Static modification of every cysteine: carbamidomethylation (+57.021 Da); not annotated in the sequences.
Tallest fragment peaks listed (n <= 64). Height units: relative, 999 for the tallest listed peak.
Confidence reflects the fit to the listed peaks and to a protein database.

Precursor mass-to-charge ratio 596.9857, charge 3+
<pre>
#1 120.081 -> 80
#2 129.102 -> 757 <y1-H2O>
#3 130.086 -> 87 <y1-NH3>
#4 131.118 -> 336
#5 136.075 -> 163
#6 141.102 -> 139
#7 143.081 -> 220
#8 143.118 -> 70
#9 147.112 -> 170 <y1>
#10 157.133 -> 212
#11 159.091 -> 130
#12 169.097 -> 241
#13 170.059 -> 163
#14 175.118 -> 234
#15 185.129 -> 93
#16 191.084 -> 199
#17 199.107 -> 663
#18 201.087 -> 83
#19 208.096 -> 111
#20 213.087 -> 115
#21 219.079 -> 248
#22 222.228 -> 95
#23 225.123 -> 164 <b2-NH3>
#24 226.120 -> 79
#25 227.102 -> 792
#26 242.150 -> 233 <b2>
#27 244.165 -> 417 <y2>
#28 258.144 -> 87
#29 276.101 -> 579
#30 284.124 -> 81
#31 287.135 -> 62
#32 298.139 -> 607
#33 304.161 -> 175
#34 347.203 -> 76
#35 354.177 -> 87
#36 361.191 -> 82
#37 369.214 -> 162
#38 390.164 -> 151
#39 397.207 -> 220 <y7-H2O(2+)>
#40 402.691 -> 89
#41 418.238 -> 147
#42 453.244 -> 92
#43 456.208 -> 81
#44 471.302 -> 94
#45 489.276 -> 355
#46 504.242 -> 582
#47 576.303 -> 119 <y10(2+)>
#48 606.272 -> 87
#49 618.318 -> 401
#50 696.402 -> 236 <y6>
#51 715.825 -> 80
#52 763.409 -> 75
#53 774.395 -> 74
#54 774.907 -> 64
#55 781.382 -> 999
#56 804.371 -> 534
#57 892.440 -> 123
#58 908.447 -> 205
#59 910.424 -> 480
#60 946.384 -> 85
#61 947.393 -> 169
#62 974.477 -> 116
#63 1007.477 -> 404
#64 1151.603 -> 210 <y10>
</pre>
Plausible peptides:
- IQPAEVPDKDPQQVPK - highly likely
PTMs: none
Formula: C79H129N21O26
Monoisotopic mass: 1787.9418 Da
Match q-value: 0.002
From protein: Sorting nexin-19 (Snx19, Q6P4T1)
Position in protein: 782-797
Organism: Mus musculus
Precursor neutral mass: 1787.935 Da
Stretches of unproven order: I1-Q2, P3-V6, P7-D10, P11-V14
Apparently also in the isolation window: SMGLPTSDEQK (2+, m/z 596.78): 219.079 is b2, 276.101 is b3, 606.272 is y5, 804.371 is y7, 974.477 is y9

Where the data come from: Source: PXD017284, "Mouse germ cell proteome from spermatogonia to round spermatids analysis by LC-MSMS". The origin of the sample is Mus musculus. Sample conditions: material: male germ cells; time: round spermatids; fraction: fraction 1. Proteolytic enzyme: trypsin. The instrument was Q Exactive HF, and the fragmentation method was HCD.